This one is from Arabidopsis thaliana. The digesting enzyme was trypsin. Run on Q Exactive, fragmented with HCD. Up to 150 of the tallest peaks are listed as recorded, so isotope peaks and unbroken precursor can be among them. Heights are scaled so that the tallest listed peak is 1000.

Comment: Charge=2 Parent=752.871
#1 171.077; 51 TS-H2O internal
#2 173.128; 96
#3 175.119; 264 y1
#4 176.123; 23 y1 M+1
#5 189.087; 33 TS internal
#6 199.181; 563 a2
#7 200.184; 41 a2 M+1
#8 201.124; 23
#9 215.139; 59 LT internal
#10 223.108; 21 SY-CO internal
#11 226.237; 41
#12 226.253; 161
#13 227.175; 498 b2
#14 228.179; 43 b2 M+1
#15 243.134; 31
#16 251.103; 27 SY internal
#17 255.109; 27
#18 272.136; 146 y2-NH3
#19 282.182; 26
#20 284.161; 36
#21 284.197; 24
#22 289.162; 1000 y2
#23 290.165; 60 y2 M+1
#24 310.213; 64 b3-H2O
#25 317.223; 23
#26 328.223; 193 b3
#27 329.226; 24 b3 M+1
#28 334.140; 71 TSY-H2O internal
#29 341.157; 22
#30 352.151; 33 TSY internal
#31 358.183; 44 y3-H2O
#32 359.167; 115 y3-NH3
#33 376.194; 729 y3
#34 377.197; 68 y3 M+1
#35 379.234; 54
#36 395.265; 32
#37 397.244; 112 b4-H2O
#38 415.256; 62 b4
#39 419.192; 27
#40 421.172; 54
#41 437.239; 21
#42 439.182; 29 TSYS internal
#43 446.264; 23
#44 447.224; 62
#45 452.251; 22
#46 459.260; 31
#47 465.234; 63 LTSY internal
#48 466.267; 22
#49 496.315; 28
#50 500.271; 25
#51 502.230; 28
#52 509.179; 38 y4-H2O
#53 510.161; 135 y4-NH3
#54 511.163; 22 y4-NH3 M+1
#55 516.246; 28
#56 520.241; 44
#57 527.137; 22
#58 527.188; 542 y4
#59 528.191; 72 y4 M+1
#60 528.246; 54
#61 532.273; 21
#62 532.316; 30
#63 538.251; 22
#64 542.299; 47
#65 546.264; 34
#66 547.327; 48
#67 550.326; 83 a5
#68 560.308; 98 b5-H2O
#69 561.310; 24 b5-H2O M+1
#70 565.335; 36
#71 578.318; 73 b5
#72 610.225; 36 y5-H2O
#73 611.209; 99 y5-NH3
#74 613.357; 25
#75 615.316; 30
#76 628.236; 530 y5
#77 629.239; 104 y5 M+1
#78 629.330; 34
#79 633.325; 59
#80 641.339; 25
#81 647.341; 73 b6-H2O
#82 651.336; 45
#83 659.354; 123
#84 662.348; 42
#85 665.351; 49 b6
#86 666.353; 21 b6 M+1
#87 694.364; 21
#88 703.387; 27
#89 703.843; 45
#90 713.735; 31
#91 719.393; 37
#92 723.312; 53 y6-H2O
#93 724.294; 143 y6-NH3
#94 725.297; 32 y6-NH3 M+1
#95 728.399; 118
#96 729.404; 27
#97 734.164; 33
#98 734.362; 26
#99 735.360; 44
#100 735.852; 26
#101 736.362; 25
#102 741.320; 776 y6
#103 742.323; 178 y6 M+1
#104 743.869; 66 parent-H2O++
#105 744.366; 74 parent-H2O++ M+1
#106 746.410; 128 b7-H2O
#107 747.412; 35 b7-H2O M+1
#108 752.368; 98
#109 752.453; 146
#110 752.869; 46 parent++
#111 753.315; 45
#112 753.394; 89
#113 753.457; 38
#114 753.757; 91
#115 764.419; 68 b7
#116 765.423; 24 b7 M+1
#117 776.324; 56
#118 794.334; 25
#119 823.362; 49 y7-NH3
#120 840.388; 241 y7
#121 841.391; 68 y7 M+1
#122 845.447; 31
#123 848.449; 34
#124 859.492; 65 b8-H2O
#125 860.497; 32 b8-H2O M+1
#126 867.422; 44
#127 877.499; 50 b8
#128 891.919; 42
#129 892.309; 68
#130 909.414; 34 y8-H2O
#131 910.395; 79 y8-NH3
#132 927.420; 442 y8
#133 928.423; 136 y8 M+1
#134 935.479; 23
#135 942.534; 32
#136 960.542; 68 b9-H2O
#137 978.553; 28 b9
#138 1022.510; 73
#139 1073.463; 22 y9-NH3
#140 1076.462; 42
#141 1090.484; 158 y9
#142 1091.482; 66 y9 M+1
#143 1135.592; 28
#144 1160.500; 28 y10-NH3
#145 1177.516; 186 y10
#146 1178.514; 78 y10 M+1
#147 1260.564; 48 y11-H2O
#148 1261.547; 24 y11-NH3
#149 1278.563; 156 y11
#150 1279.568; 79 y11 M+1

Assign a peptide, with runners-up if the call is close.
LLTSYSVLTC(triox)SNR
Chance of being right: 90%